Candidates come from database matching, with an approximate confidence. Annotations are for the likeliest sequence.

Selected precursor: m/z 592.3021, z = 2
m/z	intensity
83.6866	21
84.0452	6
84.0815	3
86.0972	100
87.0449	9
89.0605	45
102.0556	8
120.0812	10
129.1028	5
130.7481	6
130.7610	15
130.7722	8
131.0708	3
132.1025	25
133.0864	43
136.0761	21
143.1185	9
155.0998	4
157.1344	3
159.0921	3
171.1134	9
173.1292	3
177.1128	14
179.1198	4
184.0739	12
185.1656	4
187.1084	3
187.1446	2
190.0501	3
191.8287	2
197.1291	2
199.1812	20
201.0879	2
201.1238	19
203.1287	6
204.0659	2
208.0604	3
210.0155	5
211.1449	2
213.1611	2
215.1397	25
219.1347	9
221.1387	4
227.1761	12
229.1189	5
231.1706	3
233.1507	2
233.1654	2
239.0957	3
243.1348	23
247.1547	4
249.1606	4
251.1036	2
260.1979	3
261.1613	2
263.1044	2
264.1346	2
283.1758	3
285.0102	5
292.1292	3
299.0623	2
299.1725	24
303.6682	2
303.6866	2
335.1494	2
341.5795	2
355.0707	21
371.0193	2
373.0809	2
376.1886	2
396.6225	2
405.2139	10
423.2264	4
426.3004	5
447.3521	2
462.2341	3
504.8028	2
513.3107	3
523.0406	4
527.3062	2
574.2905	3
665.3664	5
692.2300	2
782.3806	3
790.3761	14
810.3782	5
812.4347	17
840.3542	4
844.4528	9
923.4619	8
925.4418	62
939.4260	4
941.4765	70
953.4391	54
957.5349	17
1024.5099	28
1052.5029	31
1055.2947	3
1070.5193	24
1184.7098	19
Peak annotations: [(84.0452, "immonium E-H2O"), (86.0972, "immonium L/I"), (102.0556, "immonium E"), (120.0812, "immonium F"), (132.1025, "y1"), (136.0761, "immonium Y"), (213.1611, "y2-H2O"), (215.1397, "a2"), (231.1706, "y2"), (243.1348, "b2"), (462.2341, "y7-H2O++"), (665.3664, "y5"), (790.3761, "b6"), (812.4347, "y6"), (923.4619, "y7-H2O"), (925.4418, "a7"), (941.4765, "y7"), (953.4391, "b7"), (1024.5099, "a8"), (1052.5029, "b8"), (1070.5193, "y8")]
Call: IEEFRDYVL
Match probability: 0.99
Mods: none
Elemental formula: C55H82N12O17
Precursor error: -2.1 ppm
Share of listed intensity explained: 51%
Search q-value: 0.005
From protein: LINE-1 type transposase domain-containing protein 1 (L1TD1, Q5T7N2)
Residues: 843-851
Neutral mass: 1182.590 Da
Order taken from the database: R5-D6

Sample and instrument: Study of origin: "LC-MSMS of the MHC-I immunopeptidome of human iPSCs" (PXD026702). Species of origin: Homo sapiens. Cell pellets lysed in detergent buffer, MHC-I complexes immunoprecipitated with W6/32 beads, acid-eluted, peptides desalted on C18 stage tips; nanoLC C18 (56 or 106 min gradient) on Q Exactive HF, positive mode, top-20 DDA. Conditions of this sample: strain: hiPSC22; material: cells; treatment: interferon gamma; dose: 40 ng/mL; time: 72 hours; extract: MHC class I immunoprecipitation (W6/32). The experiment did not involve protease digestion of the sample. Source instrument: Q Exactive HF.